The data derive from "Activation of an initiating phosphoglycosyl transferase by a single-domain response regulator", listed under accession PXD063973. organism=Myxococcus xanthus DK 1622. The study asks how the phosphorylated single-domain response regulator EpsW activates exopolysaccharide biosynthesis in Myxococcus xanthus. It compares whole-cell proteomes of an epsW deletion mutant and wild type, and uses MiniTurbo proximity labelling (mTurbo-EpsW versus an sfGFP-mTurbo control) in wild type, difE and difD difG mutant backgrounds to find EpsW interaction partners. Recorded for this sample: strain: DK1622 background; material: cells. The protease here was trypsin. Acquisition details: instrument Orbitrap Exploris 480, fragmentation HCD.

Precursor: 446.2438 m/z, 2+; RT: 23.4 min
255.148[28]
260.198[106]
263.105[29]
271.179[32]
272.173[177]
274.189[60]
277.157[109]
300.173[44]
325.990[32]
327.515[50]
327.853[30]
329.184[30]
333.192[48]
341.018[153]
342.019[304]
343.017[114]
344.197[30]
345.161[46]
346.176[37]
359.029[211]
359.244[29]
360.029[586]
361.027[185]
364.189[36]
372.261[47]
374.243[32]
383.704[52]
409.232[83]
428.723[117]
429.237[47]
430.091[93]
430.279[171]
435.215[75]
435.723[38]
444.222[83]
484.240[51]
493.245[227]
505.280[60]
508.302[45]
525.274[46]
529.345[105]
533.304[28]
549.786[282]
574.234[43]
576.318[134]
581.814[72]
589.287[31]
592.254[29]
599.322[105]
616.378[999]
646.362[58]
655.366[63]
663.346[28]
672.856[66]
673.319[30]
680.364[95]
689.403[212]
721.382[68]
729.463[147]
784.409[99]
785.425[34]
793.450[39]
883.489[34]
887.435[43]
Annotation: 260.198 is y2 +LK, 374.243 is y4 +GG, 505.280 is y5 +M, 576.318 is y6 +A, 689.403 is y7 +L
Sequences that fit:
#1 AMLAMGGLK, probability 0.90
Modifications: none; Precursor error: +1.4 ppm; Matched intensity: 8%; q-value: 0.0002; Protein match: Acyltransferase (MXAN_4028, Q1D566); Organism: Myxococcus xanthus; Precursor neutral mass: 890.473 Da; Residues whose order the peaks leave open: A1-M2, L8-K9
Probable co-eluting peptide: YLSVAALR/2 at m/z 446.77, with 277.157 is b2, 364.189 is b3, 430.279 is y4, 529.345 is y5, 616.378 is y6, 729.463 is y7